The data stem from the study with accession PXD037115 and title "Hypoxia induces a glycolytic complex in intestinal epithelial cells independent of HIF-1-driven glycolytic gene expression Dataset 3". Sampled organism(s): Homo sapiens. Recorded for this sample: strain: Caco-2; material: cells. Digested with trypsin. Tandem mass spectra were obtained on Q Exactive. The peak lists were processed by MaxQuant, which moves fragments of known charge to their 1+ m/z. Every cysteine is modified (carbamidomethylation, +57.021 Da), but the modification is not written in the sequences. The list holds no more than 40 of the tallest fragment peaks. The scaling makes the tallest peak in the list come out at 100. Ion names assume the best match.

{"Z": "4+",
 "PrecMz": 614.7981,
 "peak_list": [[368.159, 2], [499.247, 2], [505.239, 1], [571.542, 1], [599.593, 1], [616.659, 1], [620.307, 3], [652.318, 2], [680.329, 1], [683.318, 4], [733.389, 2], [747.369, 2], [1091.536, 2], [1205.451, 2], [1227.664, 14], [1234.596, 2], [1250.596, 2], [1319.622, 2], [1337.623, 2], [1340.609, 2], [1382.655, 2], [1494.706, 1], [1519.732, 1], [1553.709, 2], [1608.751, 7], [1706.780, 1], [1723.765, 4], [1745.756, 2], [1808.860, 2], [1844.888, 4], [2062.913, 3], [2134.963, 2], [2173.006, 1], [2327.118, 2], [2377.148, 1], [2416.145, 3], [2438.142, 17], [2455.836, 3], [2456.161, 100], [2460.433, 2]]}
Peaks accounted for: -
Sequence: none found
Precursor neutral mass: 2455.163 Da